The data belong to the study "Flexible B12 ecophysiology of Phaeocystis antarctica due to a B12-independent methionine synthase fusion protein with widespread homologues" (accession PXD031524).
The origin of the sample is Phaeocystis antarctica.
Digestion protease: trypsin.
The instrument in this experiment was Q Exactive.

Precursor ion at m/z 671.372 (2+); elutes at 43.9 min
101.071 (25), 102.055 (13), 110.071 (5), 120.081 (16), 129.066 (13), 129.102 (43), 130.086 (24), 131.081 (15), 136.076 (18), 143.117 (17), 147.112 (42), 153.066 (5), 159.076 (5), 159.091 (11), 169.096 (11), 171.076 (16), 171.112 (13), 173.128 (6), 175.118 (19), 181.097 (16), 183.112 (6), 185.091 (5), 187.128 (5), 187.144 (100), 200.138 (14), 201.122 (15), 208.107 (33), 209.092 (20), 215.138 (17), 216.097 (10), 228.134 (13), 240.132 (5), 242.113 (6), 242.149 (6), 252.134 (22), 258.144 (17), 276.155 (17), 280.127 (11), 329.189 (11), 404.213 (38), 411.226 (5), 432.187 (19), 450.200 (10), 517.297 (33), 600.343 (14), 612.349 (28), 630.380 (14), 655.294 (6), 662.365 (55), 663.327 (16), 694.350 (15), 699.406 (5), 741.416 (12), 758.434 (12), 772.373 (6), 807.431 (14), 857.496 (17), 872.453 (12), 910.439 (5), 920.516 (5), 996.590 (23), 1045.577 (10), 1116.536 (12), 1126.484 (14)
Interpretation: QPASTVQILGAEK
How sure: 99%
Modifications: none
Chemical formula: C58H100N16O20
Theoretical neutral mass: 1340.7300 Da
Intensity explained: 45%
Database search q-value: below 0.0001
From protein: Nop domain-containing protein (PANT1444_LOCUS20872, A0A7S0NG10)
Taxon: Phaeocystis antarctica
Measured neutral mass: 1340.729 Da
Residues whose order the peaks leave open: Q1-A3, S4-T5, G10-A11
Peak assignments:
101.07,a1
102.06,immonium E
129.10,y1-18
130.09,y1-17
147.11,y1
208.11,b2-18
209.09,b2-17
242.15,int. LGA
258.14,y2-18
276.16,y2
280.13,b3-17
404.21,y4
517.30,y5
630.38,y6
662.37,precursor-18^2
694.35,b7-18
741.42,y7-17
758.43,y7
807.43,b8-18
857.50,y8
920.52,b9-18
1045.58,y10